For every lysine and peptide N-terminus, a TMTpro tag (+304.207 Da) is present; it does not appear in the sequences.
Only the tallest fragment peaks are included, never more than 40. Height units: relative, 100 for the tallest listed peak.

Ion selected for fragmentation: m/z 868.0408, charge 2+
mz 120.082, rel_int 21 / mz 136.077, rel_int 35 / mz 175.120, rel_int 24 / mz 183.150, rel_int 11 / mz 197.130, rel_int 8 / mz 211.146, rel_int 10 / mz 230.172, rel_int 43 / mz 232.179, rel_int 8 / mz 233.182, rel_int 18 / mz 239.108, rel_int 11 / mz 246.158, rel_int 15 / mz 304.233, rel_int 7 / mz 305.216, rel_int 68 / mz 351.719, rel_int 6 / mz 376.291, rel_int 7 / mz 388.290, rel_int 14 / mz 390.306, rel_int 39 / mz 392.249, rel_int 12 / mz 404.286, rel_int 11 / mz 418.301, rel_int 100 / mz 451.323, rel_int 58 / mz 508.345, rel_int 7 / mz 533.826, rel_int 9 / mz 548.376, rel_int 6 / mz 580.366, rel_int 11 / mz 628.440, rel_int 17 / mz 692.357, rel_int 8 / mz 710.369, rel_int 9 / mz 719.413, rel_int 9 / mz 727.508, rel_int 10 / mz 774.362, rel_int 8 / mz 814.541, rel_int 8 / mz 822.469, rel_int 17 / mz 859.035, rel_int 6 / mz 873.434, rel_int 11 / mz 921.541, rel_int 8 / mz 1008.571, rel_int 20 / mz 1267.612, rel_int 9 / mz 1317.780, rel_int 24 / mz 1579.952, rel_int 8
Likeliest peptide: LPLVSVNQEK, probability 99%
Modified residues: only the fixed ones | Elemental formula: C66[13C]14H137N15[15N]4O22 | Theoretical neutral mass: 1734.0537 Da | Precursor mass error: +7.7 ppm | Backbone bonds with an ion: 7 of 9 | Species: Mus musculus | Residues whose order the peaks leave open: P2-L3, N7-Q8
Assignments:
m/z 183.15: int. PL-CO
m/z 211.15: int. PL
m/z 305.22: whole tag
m/z 390.31: a1
m/z 418.30: b1
m/z 451.32: y1
m/z 580.37: y2
m/z 628.44: b3
m/z 727.51: b4
m/z 814.54: b5
m/z 822.47: y4
m/z 859.04: precursor-H2O++
m/z 921.54: y5
m/z 1008.57: y6
m/z 1317.78: y9

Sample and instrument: The analysed material came from Mus musculus. Experimental condition: run type: fraction series; material: hippocampus; fraction: 20. The protease here was trypsin. Instrument: Orbitrap Exploris 480 (fragmentation by HCD).